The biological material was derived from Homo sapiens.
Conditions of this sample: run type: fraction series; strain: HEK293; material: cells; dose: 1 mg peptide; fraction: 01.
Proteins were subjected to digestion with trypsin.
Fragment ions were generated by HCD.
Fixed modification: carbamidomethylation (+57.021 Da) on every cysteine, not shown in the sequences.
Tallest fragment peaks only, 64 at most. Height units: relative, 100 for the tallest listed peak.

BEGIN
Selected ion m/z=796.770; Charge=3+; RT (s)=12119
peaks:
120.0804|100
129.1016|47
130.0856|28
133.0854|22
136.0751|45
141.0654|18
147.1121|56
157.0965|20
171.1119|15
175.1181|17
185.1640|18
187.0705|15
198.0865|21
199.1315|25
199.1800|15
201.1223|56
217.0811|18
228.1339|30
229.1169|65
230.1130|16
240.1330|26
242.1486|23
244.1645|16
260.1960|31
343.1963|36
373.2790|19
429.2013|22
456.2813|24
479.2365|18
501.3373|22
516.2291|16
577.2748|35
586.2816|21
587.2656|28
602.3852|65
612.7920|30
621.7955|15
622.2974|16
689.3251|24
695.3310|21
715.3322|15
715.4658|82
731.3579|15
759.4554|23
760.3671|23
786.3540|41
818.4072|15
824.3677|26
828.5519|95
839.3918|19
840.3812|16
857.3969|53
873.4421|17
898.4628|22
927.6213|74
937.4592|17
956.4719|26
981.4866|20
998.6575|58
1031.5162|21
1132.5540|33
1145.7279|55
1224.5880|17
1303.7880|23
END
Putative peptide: VETDAAQAAVQSAFAVLLTQLIK picked at isotope +1, probability 0.85 or none of these, probability 0.15
Monoisotopic mass: 2386.3108 Da; Cleavages seen: 17 of 22; Organism: Homo sapiens; Order not fixed by the main ion series: V1-E2, T3-A5, Q7-A8, S12-A13
Assignments: imm. F = 120.0804, y7 = 828.5519, y6 = 715.4658, y8 = 927.6213, b2 = 229.1169, y5 = 602.3852, y9 = 998.6575, a2 = 201.1223, y1 = 147.1121, y10 = 1145.7279, b9 = 857.3969, y1-H2O = 129.1016, b8 = 786.3540, internal LTQ = 343.1963, y2 = 260.1960, internal VQ = 228.1339, y1-NH3 = 130.0856, b6 = 587.2656, b10 = 956.4719, internal LLTQ = 456.2813, y12 = 1303.7880, internal QL = 242.1486, y4 = 501.3373, b9-H2O = 839.3918, y3 = 373.2790, internal TD = 217.0811, b13-H2O = 1224.5880, b5 = 516.2291, internal TQ = 230.1130, internal AV = 171.1119, internal DA = 187.0705